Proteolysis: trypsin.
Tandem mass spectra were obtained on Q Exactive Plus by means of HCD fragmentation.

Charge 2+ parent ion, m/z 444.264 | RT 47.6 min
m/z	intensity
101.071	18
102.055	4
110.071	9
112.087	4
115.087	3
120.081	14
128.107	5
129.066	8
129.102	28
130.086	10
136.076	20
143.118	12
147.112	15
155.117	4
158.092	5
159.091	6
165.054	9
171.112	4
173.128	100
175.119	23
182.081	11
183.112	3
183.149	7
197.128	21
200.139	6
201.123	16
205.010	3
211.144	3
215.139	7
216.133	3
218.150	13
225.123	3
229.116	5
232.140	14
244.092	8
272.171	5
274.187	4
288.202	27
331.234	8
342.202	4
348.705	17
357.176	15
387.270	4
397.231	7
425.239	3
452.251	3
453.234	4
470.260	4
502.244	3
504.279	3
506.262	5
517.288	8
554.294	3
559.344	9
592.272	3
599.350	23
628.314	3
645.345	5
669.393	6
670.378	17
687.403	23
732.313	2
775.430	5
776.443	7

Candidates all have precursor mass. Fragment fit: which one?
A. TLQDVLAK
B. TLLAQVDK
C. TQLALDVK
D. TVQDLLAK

(D)
Matched fragment ions of the b and y series: 5 for A, 2 for B, 1 for C and 7 for D.

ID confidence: 99%
Annotated peaks: 147.112 -> y1 +K, 218.150 -> y2 +A, 331.234 -> y3 +L, 559.344 -> y5 +DL, 687.403 -> y6 +Q, 201.123 -> b2 +TV, 670.378 -> b6, 129.102 -> y1-H2O, 130.086 -> y1-NH3, 200.139 -> y2-H2O, 669.393 -> y6-H2O, 183.112 -> b2-H2O, 173.128 -> a2, 342.202 -> internal DLL, 357.176 -> internal QDL, 470.260 -> internal QDLL, 101.071 -> imm. Q